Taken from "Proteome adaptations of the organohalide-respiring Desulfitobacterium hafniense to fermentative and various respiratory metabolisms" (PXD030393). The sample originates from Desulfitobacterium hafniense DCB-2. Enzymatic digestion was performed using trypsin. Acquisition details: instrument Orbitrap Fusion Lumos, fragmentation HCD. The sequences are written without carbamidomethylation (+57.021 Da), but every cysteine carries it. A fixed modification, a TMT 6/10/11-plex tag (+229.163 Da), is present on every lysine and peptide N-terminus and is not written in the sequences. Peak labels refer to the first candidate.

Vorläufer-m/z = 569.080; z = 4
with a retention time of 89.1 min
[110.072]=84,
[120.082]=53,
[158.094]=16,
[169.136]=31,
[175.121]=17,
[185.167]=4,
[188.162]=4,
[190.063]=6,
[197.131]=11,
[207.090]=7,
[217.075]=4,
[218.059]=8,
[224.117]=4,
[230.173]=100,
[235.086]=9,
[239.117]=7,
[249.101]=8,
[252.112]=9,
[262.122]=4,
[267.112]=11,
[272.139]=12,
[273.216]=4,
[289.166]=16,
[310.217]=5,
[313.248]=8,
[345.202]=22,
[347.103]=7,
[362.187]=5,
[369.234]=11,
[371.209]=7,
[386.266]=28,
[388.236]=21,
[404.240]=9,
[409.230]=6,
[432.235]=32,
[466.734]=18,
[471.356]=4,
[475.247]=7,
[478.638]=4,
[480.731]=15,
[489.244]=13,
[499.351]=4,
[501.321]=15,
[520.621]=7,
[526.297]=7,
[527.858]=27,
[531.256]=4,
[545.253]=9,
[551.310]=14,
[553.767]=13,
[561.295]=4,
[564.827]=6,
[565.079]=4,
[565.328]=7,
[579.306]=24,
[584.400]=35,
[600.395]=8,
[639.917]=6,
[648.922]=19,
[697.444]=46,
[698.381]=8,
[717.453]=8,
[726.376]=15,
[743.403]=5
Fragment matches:
ion	m/z
y1	175.121
y3	289.166
y4	388.236
y5	501.321
y6	600.395
y7	697.444
y8^2+	527.858
y9^2+	584.400
y10^2+	648.922
y11^2+	717.453
y11^3+	478.638
b1	345.202
b2	432.235
b3	579.306
b4	726.376
b6^2+	489.244
b7^2+	553.767
b9^3+	526.297
y1-17	158.094
y3-17	272.139
y4-17	371.209
y10-18^2+	639.917
b3-18	561.295
b6-17^2+	480.731
b7-17^2+	545.253
a2	404.240
a3	551.310
a4	698.381
precursor-17^4+	564.827
PV-28 internal	169.136
PV internal	197.131
NH-28 internal	224.117
HE-28 internal	239.117
HE-18 internal	249.101
NH internal	252.112
FN internal	262.122
HE internal	267.112
PVI internal	310.217
IK internal	471.356
imm(H)	110.072
imm(F)	120.082
whole tag	230.173
precursor-17^4+ isotope	565.079
precursor-17^4+ 2nd isotope	565.328
Proposed sequence: DSFFNHEIKPVIVGGR
P(correct): 0.99
Elemental formula: C99[13C]8H167N25[15N]2O27; Calculated mass: 2272.2734 Da; Intensity explained: 83%; Bonds covered: 14 of 15; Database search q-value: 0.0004; From protein: Pyruvate:ferredoxin oxidoreductase (Dhaf_0054, B8FY18); Residues: 345-360; Species: Desulfitobacterium hafniense; Order not fixed by the main ion series: none